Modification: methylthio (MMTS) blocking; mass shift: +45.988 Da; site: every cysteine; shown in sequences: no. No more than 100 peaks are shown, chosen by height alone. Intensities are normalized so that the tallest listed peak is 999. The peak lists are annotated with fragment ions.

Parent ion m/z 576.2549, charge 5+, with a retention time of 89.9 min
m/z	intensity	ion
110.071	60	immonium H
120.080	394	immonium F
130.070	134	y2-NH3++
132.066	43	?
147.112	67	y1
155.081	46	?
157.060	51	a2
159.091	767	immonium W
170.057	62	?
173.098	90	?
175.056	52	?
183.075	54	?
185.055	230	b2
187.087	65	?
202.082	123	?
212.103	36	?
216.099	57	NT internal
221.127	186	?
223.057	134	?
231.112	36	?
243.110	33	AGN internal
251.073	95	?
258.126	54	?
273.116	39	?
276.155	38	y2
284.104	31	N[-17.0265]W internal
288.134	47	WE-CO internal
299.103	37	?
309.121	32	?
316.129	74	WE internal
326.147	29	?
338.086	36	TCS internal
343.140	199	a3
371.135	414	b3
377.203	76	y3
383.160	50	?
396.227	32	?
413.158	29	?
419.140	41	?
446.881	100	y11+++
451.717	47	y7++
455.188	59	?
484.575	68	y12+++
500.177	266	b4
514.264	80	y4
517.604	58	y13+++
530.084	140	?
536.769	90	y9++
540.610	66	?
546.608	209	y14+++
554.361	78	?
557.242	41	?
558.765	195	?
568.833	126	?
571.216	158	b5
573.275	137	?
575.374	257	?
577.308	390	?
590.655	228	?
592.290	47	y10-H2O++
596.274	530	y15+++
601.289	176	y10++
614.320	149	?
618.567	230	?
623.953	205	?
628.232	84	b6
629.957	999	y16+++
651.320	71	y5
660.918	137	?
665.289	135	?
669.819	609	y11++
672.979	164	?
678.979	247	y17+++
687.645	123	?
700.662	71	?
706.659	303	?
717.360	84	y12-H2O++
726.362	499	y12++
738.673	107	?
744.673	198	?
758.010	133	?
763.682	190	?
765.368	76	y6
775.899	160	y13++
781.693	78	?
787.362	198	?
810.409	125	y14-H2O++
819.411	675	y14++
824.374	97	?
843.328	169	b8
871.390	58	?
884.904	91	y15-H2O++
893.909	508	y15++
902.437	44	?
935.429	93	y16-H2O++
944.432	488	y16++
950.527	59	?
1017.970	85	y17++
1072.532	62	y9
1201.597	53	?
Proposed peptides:
1. SN[-17.0265]WEAGNTFTCSVLHEGLHNHHTEK: 0.50
2. other: 0.50

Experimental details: Digestion of the proteins employed trypsin. Mass spectrometer used: LTQ Orbitrap Elite.